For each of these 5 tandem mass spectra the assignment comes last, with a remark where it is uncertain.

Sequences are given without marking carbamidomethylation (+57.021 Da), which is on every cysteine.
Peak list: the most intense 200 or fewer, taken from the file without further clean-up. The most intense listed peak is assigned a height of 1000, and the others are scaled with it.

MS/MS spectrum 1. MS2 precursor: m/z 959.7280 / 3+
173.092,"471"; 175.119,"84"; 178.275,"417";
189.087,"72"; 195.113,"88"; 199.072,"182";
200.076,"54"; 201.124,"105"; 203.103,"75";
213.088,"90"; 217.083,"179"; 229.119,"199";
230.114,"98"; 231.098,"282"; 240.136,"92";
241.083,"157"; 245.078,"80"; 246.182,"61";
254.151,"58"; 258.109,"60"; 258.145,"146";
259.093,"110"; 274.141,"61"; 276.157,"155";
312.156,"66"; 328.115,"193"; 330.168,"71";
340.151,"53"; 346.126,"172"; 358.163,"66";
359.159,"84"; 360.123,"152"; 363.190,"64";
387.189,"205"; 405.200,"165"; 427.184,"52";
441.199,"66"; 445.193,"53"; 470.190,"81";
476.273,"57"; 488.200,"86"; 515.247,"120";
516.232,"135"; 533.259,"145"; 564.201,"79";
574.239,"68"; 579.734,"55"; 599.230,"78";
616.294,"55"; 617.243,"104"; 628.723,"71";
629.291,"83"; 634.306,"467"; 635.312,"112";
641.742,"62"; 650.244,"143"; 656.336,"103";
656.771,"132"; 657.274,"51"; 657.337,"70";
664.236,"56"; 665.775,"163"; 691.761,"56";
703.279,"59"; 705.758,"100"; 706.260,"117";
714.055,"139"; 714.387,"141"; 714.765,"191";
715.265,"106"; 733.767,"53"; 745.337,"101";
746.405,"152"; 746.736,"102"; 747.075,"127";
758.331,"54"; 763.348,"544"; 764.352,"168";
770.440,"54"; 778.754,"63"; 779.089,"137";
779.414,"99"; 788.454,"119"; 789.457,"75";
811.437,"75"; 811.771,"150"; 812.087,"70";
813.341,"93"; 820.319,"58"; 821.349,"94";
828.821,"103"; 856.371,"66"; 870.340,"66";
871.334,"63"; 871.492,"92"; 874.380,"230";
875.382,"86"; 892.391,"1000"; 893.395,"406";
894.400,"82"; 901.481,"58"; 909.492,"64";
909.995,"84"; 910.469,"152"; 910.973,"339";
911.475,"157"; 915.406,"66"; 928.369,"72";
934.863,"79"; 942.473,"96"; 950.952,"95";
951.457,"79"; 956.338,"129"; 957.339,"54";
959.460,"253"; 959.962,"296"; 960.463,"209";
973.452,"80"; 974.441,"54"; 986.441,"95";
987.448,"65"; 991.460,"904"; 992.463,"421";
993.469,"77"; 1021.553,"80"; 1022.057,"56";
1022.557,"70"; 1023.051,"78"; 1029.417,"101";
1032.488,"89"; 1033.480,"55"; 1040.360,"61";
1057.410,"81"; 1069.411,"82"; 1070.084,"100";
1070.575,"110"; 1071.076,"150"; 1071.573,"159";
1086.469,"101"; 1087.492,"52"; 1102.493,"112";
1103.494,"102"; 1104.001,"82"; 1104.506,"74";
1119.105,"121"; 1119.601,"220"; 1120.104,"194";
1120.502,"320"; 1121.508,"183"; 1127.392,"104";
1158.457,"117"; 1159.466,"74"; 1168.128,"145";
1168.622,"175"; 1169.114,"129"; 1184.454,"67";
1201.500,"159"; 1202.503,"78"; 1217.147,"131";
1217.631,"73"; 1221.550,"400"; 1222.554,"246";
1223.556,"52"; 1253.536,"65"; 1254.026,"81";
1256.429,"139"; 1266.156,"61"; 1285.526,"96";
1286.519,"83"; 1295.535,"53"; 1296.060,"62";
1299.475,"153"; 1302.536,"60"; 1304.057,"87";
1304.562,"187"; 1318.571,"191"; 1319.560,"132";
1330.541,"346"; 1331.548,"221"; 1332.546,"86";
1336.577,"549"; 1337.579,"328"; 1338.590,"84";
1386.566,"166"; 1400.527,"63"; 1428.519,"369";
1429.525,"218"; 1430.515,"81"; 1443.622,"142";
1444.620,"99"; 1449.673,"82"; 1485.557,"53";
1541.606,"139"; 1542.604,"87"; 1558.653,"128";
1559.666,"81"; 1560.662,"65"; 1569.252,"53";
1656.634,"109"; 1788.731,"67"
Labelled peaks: 276.16 is y2 +EK | 405.20 is y3 +E | 203.10 is y3²⁺ | 533.26 is y4 +Q | 634.31 is y5 +T | 763.35 is y6 +E | 892.39 is y7 +E | 991.46 is y8 +V | 1120.50 is y9 +E | 1221.55 is y10 +T | 1336.58 is y11 +D | 1449.67 is y12 +I | 1302.54 is y21²⁺ | 173.09 is b2 +TA | 274.14 is b3 +T | 956.34 is b8 | 1184.45 is b10 +ID | 1299.48 is b11 +D | 650.24 is b11²⁺ | 1428.52 is b12 +E | 714.77 is b12²⁺ | 1541.61 is b13 +I | 1656.63 is b14 +D | 828.82 is b14²⁺ | 258.15 is y2-H2O | 387.19 is y3-H2O | 515.25 is y4-H2O | 516.23 is y4-NH3 | 616.29 is y5-H2O | 745.34 is y6-H2O | 874.38 is y7-H2O | 973.45 is y8-H2O | 974.44 is y8-NH3 | 1102.49 is y9-H2O | 1318.57 is y11-H2O | 1253.54 is y21-H3PO4²⁺ | 1304.06 is y22-H3PO4²⁺ | 1086.47 is b10-H3PO4 | 1201.50 is b11-H3PO4 | 1330.54 is b12-H3PO4 | 665.78 is b12-H3PO4²⁺ | 705.76 is b12-H2O²⁺ | 1443.62 is b13-H3PO4 | 1558.65 is b14-H3PO4 | 870.34 is b15-H2O²⁺ | 1788.73 is b16-H3PO4 | 934.86 is b16-H2O²⁺ | 1400.53 is a12 | 189.09 is internal-TD-CO | 199.07 is internal-TD-H2O | 201.12 is internal-ID-CO | 213.09 is internal-TE-H2O | 217.08 is internal-TD | 229.12 is internal-ID | 230.11 is internal-TQ | 231.10 is internal-TE | 241.08 is internal-EE-H2O | 245.08 is internal-DE | 258.11 is internal-QE | 259.09 is internal-EE | 312.16 is internal-IDT-H2O | 328.12 is internal-DTE-H2O | 330.17 is internal-IDT | 340.15 is internal-DEI-H2O | 346.13 is internal-DTE | 358.16 is internal-DEI | 359.16 is internal-ETQ | 445.19 is internal-DTEV | 488.20 is internal-EETQ | 200.08 is internal-TD-H2O 13C | 635.31 is y5 13C | 706.26 is b12-H2O²⁺ 13C | 715.27 is b12²⁺ 13C | 764.35 is y6 13C | 875.38 is y7-H2O 13C | 893.40 is y7 13C | 894.40 is y7 13C2 | 957.34 is b8 13C | 992.46 is y8 13C | 993.47 is y8 13C2 | 1103.49 is y9-H2O 13C | 1104.51 is y9-H2O 13C2 | 1121.51 is y9 13C | 1202.50 is b11-H3PO4 13C | 1222.55 is y10 13C | 1223.56 is y10 13C2 | 1254.03 is y21-H3PO4²⁺ 13C | 1304.56 is y22-H3PO4²⁺ 13C | 1319.56 is y11-H2O 13C | 1331.55 is b12-H3PO4 13C | 1332.55 is b12-H3PO4 13C2 | 1337.58 is y11 13C | 1338.59 is y11 13C2 | 1429.53 is b12 13C | 1430.52 is b12 13C2 | 1444.62 is b13-H3PO4 13C | 1542.60 is b13 13C | 1559.67 is b14-H3PO4 13C | 1560.66 is b14-H3PO4 13C2
Shortlist:
  TATDS[+79.9663]DERIDDEIDTEVEETQEEK 0.65
  TAT[+79.9663]DSDERIDDEIDTEVEETQEEK 0.30

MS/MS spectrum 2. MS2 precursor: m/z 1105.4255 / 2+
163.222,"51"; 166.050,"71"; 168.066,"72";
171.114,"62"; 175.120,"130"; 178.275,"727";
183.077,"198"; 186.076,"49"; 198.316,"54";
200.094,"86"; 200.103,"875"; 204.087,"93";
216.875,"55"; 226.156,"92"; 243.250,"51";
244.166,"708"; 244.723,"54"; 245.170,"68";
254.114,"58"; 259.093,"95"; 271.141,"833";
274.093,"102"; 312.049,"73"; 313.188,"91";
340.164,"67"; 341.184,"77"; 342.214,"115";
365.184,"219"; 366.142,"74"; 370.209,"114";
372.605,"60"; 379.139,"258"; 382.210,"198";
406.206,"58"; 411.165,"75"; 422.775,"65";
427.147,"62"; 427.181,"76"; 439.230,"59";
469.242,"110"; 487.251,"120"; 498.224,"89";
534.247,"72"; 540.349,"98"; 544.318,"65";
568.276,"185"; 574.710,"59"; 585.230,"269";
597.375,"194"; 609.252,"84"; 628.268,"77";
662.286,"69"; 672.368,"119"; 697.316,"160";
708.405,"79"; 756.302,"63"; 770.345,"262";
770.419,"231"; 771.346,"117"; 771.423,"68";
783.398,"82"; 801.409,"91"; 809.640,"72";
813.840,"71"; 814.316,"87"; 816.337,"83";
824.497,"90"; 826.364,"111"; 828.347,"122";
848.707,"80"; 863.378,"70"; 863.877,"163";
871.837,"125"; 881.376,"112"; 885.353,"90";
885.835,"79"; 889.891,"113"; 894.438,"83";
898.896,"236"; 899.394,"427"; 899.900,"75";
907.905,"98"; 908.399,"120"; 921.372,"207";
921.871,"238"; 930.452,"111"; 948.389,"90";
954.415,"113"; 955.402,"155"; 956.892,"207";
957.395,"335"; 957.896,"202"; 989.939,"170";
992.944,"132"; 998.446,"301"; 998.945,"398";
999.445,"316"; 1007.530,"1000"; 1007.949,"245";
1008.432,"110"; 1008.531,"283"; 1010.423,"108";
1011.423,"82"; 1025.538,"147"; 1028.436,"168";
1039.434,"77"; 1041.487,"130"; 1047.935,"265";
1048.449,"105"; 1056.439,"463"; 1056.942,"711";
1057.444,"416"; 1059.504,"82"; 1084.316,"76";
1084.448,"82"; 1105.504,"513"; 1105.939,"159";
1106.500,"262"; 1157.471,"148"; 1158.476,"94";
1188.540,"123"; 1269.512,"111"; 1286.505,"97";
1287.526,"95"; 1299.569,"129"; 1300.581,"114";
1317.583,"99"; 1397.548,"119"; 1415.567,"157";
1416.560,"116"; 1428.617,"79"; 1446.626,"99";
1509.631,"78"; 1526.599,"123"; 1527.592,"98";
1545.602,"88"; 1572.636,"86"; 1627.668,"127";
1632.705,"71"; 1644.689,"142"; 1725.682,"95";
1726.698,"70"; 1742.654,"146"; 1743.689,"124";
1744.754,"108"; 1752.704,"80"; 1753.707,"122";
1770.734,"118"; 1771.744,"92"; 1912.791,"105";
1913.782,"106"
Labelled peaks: 244.17 is y2 +PK | 411.17 is y3 +S[+79.9663] | 585.23 is y5 +SS | 770.35 is y7 +GK | 899.39 is y8 +E | 1028.44 is y9 +E | 1157.47 is y10 +E | 1286.51 is y11 +E | 1415.57 is y12 +E | 200.10 is b2 +AQ | 271.14 is b3 +A | 370.21 is b4 +V | 226.16 is y2-H2O | 313.19 is y3-H3PO4 | 487.25 is y5-H3PO4 | 672.37 is y7-H3PO4 | 801.41 is y8-H3PO4 | 881.38 is y8-H2O | 930.45 is y9-H3PO4 | 1010.42 is y9-H2O | 1059.50 is y10-H3PO4 | 1188.54 is y11-H3PO4 | 1317.58 is y12-H3PO4 | 1397.55 is y12-H2O | 1446.63 is y13-H3PO4 | 1526.60 is y13-H2O | 1742.65 is y15-H3PO4 | 871.84 is y15-H3PO4²⁺ | 921.37 is y16-H3PO4²⁺ | 1912.79 is y17-H3PO4 | 956.89 is y17-H3PO4²⁺ | 183.08 is b2-NH3 | 254.11 is b3-NH3 | 439.23 is b5-H3PO4 | 568.28 is b6-H3PO4 | 697.32 is b7-H3PO4 | 826.36 is b8-H3PO4 | 955.40 is b9-H3PO4 | 1084.45 is b10-H3PO4 | 342.21 is a4 | 1056.44 is parent-H3PO4²⁺ | 171.11 is internal-AV | 259.09 is internal-EE | 245.17 is y2 13C | 771.35 is y7 13C | 921.87 is y16-H3PO4²⁺ 13C | 957.40 is y17-H3PO4²⁺ 13C | 957.90 is y17-H3PO4²⁺ 13C2 | 1011.42 is y9-H2O 13C | 1056.94 is parent-H3PO4²⁺ 13C | 1057.44 is parent-H3PO4²⁺ 13C2 | 1158.48 is y10 13C | 1287.53 is y11 13C | 1416.56 is y12 13C | 1527.59 is y13-H2O 13C | 1913.78 is y17-H3PO4 13C
Shortlist:
  AQAVS[+79.9663]EEEEEEEGKSSS[+79.9663]PK 0.95
Mass error: +0.7 ppm | Backbone bonds with an ion: 12 of 18 | Residues whose order the peaks leave open: A1-Q2, S5-E7, G13-K14, P18-K19

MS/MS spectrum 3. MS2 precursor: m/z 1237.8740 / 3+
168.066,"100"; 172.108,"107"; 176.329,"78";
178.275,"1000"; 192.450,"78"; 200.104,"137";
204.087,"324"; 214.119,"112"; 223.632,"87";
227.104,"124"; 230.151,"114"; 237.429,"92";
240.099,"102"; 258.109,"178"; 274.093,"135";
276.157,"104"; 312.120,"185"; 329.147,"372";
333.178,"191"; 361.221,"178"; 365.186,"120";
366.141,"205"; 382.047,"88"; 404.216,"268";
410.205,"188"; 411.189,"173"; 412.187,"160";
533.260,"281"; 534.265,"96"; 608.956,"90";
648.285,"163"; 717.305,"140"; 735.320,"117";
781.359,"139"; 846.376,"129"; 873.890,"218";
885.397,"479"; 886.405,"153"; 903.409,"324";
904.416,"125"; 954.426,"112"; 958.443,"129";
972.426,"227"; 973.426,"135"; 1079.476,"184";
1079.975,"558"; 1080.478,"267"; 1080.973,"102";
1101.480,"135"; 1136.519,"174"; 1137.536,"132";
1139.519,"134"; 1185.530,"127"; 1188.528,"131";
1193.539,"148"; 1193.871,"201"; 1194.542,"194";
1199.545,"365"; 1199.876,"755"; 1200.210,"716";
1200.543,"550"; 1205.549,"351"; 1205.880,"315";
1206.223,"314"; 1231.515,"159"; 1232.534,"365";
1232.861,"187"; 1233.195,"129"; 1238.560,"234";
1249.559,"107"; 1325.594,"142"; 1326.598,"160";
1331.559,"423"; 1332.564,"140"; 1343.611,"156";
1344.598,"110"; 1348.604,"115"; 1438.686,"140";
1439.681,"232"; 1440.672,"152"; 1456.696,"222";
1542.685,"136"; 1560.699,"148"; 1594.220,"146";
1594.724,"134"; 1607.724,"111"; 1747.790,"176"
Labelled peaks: 276.16 is y2 +EK | 333.18 is y3 +G | 404.22 is y4 +A | 533.26 is y5 +E | 648.29 is y6 +D | 735.32 is y7 +S | 903.41 is y9 +PA | 200.10 is b2 +QA | 329.15 is b3 +E | 1343.61 is b12 | 1456.70 is b13 +L | 717.31 is y7-H2O | 885.40 is y9-H2O | 972.43 is y10-H3PO4 | 1101.48 is y11-H3PO4 | 1331.56 is y13-H3PO4 | 1560.70 is y15-H3PO4 | 873.89 is y17-H3PO4²⁺ | 1079.48 is y21-H3PO4²⁺ | 1193.54 is y23-H3PO4²⁺ | 312.12 is b3-NH3 | 410.21 is b4-H2O | 411.19 is b4-NH3 | 954.43 is b9-NH3 | 1325.59 is b12-H2O | 1326.60 is b12-NH3 | 1438.69 is b13-H2O | 1439.68 is b13-NH3 | 172.11 is a2 | 230.15 is internal-TK | 240.10 is internal-QE-H2O | 258.11 is internal-QE | 412.19 is internal-PAEN | 534.27 is y5 13C | 886.41 is y9-H2O 13C | 904.42 is y9 13C | 973.43 is y10-H3PO4 13C | 1332.56 is y13-H3PO4 13C | 1344.60 is b12 13C | 1440.67 is b13-NH3 13C
Shortlist:
  QAEVANQETKEDLPAENGETKTEES[+79.9663]PASDEAGEK 0.90
  QAEVANQETKEDLPAENGETKTEESPAS[+79.9663]DEAGEK 0.05
Mass error: +1.2 ppm | Backbone bonds with an ion: 11 of 33 | Residues whose order the peaks leave open: Q1-A2, V4-D12, P14-S25, P26-A27, E33-K34

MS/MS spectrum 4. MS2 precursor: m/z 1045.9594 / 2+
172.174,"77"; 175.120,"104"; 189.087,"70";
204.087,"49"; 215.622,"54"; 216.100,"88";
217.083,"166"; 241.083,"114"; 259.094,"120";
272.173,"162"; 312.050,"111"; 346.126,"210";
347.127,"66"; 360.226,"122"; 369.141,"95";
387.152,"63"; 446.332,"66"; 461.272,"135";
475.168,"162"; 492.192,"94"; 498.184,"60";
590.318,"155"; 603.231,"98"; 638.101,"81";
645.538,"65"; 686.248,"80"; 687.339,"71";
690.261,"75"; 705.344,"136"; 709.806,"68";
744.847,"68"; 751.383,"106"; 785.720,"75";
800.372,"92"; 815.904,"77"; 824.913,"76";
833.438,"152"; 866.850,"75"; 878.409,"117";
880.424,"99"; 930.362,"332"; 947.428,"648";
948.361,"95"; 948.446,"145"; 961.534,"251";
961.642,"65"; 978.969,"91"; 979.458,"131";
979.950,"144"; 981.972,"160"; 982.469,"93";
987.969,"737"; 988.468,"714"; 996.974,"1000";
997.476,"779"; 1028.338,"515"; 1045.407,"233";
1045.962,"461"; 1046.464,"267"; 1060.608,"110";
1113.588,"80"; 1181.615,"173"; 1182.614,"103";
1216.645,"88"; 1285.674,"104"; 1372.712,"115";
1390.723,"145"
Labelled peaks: 360.23 is y3 +NVK | 461.27 is y4 +T | 590.32 is y5 +E | 705.34 is y6 +D | 833.44 is y7 +K | 961.53 is y8 +K | 1060.61 is y9 +V | 744.85 is y13²⁺ | 217.08 is b2 +SE | 346.13 is b3 +E | 475.17 is b4 +E | 603.23 is b5 +Q | 690.26 is b6 +S | 687.34 is y6-H2O | 1216.65 is y11-H3PO4 | 1390.72 is y13-H3PO4 | 800.37 is y14-NH3²⁺ | 189.09 is a2 | 996.97 is parent-H3PO4²⁺ | 1045.96 is parent²⁺ | 369.14 is internal-EEQ-H2O | 387.15 is internal-EEQ | 347.13 is b3 13C | 997.48 is parent-H3PO4²⁺ 13C | 1046.46 is parent²⁺ 13C
Shortlist:
  SEEEQSSSS[+79.9663]VKKDETNVK 0.40
  SEEEQSSS[+79.9663]SVKKDETNVK 0.35
  SEEEQSS[+79.9663]SSVKKDETNVK 0.20

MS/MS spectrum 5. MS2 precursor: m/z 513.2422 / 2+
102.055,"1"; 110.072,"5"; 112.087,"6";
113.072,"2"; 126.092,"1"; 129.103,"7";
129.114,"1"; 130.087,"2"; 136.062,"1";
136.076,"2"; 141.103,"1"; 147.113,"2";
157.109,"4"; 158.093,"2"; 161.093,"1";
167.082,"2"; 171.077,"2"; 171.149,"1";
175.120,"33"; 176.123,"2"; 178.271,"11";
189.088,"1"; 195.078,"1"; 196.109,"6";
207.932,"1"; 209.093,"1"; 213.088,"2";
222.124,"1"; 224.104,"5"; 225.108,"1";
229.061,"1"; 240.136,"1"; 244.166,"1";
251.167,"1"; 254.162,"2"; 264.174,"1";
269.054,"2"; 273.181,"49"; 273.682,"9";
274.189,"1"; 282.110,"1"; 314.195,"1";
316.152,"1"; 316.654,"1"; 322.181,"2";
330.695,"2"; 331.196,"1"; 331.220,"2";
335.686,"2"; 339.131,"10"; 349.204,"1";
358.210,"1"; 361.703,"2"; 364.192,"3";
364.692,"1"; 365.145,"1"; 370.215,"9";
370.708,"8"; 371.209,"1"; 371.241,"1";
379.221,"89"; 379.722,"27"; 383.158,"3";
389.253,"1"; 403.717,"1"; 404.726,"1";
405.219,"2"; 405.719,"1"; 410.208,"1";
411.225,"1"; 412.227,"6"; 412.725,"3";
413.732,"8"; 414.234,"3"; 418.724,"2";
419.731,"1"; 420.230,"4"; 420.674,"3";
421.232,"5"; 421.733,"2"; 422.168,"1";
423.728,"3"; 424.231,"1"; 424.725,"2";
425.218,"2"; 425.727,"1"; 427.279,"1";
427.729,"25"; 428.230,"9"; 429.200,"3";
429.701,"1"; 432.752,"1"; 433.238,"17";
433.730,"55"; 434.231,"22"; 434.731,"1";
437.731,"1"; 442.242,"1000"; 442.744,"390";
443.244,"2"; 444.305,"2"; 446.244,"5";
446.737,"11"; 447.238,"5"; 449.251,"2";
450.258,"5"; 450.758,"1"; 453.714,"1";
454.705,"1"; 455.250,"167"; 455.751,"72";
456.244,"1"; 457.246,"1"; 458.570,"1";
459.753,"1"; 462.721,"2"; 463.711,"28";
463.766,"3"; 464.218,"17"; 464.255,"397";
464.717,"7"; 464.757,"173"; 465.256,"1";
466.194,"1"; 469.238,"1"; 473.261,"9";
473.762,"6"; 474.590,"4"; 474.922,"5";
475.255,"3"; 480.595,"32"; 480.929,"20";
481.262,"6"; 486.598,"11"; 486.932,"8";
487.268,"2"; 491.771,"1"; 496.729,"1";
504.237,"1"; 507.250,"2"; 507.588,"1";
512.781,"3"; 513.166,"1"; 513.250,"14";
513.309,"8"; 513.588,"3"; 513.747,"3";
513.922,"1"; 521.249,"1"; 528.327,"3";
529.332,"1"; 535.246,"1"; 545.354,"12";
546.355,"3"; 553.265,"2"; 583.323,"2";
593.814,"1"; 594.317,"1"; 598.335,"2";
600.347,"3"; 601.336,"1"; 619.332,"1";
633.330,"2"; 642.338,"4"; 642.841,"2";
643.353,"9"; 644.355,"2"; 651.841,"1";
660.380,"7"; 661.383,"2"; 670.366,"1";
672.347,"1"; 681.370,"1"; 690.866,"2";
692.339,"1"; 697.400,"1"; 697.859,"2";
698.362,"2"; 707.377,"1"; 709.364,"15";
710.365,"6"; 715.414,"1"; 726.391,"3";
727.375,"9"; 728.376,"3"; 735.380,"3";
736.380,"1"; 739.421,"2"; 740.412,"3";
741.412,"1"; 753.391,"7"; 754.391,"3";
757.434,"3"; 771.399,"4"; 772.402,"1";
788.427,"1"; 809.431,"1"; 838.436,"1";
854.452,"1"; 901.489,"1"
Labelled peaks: none
Shortlist: unassigned

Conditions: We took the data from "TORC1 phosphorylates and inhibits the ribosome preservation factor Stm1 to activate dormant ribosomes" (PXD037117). Species listed for the study: Saccharomyces cerevisiae and Homo sapiens. The instrument was Orbitrap Fusion Lumos.